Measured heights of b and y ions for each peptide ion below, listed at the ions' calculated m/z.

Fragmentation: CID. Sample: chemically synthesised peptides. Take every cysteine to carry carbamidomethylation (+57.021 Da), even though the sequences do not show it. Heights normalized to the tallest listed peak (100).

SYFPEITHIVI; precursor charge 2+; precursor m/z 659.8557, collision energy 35
	231.170;7 [y2]
	251.103;24 [b2]
	291.684;1 [y5^2]
	344.254;1 [y3]
	348.226;1 [y6^2]
	398.171;32 [b3]
	412.747;2 [y7^2]
	461.274;15 [y8^2]
	481.313;11 [y4]
	488.232;3 [b8^2]
	495.224;2 [b4]
	534.808;71 [y9^2]
	544.774;15 [b9^2]
	582.361;33 [y5]
	594.308;88 [b10^2]
	616.340;12 [y10^2]
	624.266;8 [b5]
	695.445;5 [y6]
	737.350;8 [b6]
	824.488;3 [y7]
	838.398;7 [b7]
	921.540;100 [y8]
	975.457;3 [b8]
	1068.609;23 [y9]
	1088.541;21 [b9]
	1187.609;8 [b10]

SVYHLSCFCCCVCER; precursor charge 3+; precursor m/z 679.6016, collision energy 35
	244.119;12 [b4^2]
	282.134;8 [y4^2]
	304.162;27 [y2]
	344.177;4 [b6^2]
	350.171;9 [b3]
	362.149;12 [y5^2]
	424.192;17 [b7^2]
	442.165;41 [y6^2]
	464.192;95 [y3]
	487.230;15 [b4]
	497.726;24 [b8^2]
	522.180;48 [y7^2]
	563.261;62 [y4]
	577.742;46 [b9^2]
	595.714;51 [y8^2]
	600.314;36 [b5]
	657.757;79 [b10^2]
	687.346;11 [b6]
	719.245;27 [y10^2]
	723.291;56 [y5]
	737.772;29 [b11^2]
	775.787;13 [y11^2]
	787.306;47 [b12^2]
	844.317;15 [y12^2]
	847.377;18 [b7]
	867.322;31 [b13^2]
	883.322;100 [y6]
	925.849;28 [y13^2]
	931.843;21 [b14^2]
	975.383;10 [y14^2]
	994.445;25 [b8]
	1043.353;34 [y7]
	1154.476;14 [b9]
	1190.421;2 [y8]
	1314.506;2 [b10]
	1474.537;1 [b11]

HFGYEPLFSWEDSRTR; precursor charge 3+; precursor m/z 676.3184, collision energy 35
	253.113;1 [b4^2]
	260.154;2 [y4^2]
	276.167;1 [y2]
	285.135;11 [b2]
	317.635;1 [b5^2]
	317.667;1 [y5^2]
	342.156;1 [b3]
	366.161;1 [b6^2]
	382.188;1 [y6^2]
	422.703;1 [b7^2]
	432.268;1 [y3]
	475.228;1 [y7^2]
	496.237;1 [b8^2]
	505.219;1 [b4]
	518.744;1 [y8^2]
	519.300;3 [y4]
	539.753;1 [b9^2]
	592.278;1 [y9^2]
	634.262;3 [b5]
	634.327;3 [y5]
	648.820;2 [y10^2]
	697.314;11 [b11^2]
	697.347;11 [y11^2]
	731.315;1 [b6]
	761.868;4 [y12^2]
	763.369;1 [y6]
	798.344;1 [b13^2]
	843.400;9 [y13^2]
	844.399;3 [b7]
	871.910;100 [y14^2]
	876.394;1 [b14^2]
	926.918;1 [b15^2]
	945.444;56 [y15^2]
	949.449;1 [y7]
	991.467;1 [b8]
	1036.481;1 [y8]
	1078.499;1 [b9]
	1183.549;1 [y9]
	1264.579;1 [b10]
	1296.633;1 [y10]
	1393.621;1 [b11]
	1393.686;1 [y11]
	1508.648;1 [b12]

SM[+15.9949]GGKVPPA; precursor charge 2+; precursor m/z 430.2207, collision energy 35
	187.108;18 [y2]
	235.075;27 [b2]
	239.110;1 [b5^2]
	256.166;2 [y5^2]
	284.160;71 [y3]
	292.096;4 [b3]
	313.187;1 [y7^2]
	337.171;22 [b7^2]
	383.229;9 [y4]
	385.697;54 [b8^2]
	386.705;8 [y8^2]
	477.213;7 [b5]
	511.324;4 [y5]
	568.345;4 [y6]
	576.281;47 [b6]
	625.367;100 [y7]
	673.334;15 [b7]
	770.387;2 [b8]

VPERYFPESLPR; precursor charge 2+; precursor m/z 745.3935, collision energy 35
	272.172;10 [y2]
	326.171;1 [b3]
	385.256;3 [y3]
	396.706;1 [b6^2]
	423.229;1 [y7^2]
	445.232;1 [b7^2]
	472.288;93 [y4]
	482.272;14 [b4]
	509.753;1 [b8^2]
	553.269;4 [b9^2]
	582.812;100 [y9^2]
	601.330;3 [y5]
	609.811;2 [b10^2]
	645.336;5 [b5]
	647.333;11 [y10^2]
	658.338;1 [b11^2]
	695.859;16 [y11^2]
	698.383;44 [y6]
	792.404;15 [b6]
	845.452;28 [y7]
	889.457;3 [b7]
	1008.515;52 [y8]
	1018.499;98 [b8]
	1105.531;11 [b9]
	1164.616;1 [y9]
	1218.615;44 [b10]
	1293.659;1 [y10]
	1315.668;7 [b11]
	1390.711;1 [y11]

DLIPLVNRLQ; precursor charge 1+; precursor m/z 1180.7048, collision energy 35
	342.202;1 [b3]
	416.262;1 [y3]
	439.255;1 [b4]
	530.305;1 [y4]
	552.339;1 [b5]
	629.373;1 [y5]
	651.408;2 [b6]
	742.457;1 [y6]
	765.451;1 [b7]
	839.510;7 [y7]
	921.552;20 [b8]
	952.594;3 [y8]
	1034.636;17 [b9]
	1065.678;100 [y9]

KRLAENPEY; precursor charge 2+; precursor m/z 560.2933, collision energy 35
	182.081;2 [y1]
	235.166;6 [b4^2]
	285.203;1 [b2]
	311.124;1 [y2]
	356.709;1 [b6^2]
	398.287;1 [b3]
	405.235;7 [b7^2]
	408.177;18 [y3]
	469.756;100 [b8^2]
	496.246;1 [y8^2]
	522.219;6 [y4]
	598.367;8 [b5]
	651.262;1 [y5]
	712.410;29 [b6]
	722.299;1 [y6]
	809.463;1 [b7]
	835.383;1 [y7]
	938.505;4 [b8]
	991.484;2 [y8]

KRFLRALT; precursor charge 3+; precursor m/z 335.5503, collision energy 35
	120.066;100 [y1]
	143.105;1 [b2^2]
	216.640;1 [b3^2]
	233.150;4 [y2]
	273.182;1 [b4^2]
	285.203;1 [b2]
	287.190;3 [y5^2]
	304.187;1 [y3]
	351.232;4 [b5^2]
	360.724;10 [y6^2]
	386.751;7 [b6^2]
	432.272;1 [b3]
	438.774;40 [y7^2]
	443.293;95 [b7^2]
	460.288;15 [y4]
	545.356;1 [b4]
	573.372;2 [y5]
	720.440;2 [y6]
	876.541;1 [y7]

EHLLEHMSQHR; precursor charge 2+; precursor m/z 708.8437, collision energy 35
	267.109;16 [b2]
	311.663;2 [b5^2]
	312.178;10 [y2]
	380.193;28 [b3]
	398.188;6 [y6^2]
	440.236;22 [y3]
	489.229;4 [b8^2]
	493.277;6 [b4]
	527.268;27 [y4]
	553.258;7 [b9^2]
	575.793;21 [y9^2]
	621.788;13 [b10^2]
	622.320;26 [b5]
	644.322;100 [y10^2]
	658.309;34 [y5]
	759.378;16 [b6]
	795.368;48 [y6]
	890.419;17 [b7]
	924.410;28 [y7]
	977.451;6 [b8]
	1037.495;26 [y8]
	1150.579;18 [y9]
	1242.568;13 [b10]

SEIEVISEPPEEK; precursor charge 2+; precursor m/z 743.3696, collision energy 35
	217.082;1 [b2]
	276.155;1 [y2]
	330.166;2 [b3]
	405.198;1 [y3]
	408.193;1 [y7^2]
	459.209;4 [b4]
	464.735;1 [y8^2]
	502.251;2 [y4]
	514.269;1 [y9^2]
	558.277;14 [b5]
	578.790;1 [y10^2]
	599.304;100 [y5]
	635.332;3 [y11^2]
	671.361;18 [b6]
	699.854;1 [y12^2]
	728.346;15 [y6]
	758.393;6 [b7]
	815.378;38 [y7]
	887.436;39 [b8]
	928.462;27 [y8]
	984.488;1 [b9]
	1027.531;8 [y9]
	1081.541;1 [b10]
	1156.573;4 [y10]
	1210.584;3 [b11]
	1269.657;1 [y11]
	1339.626;2 [b12]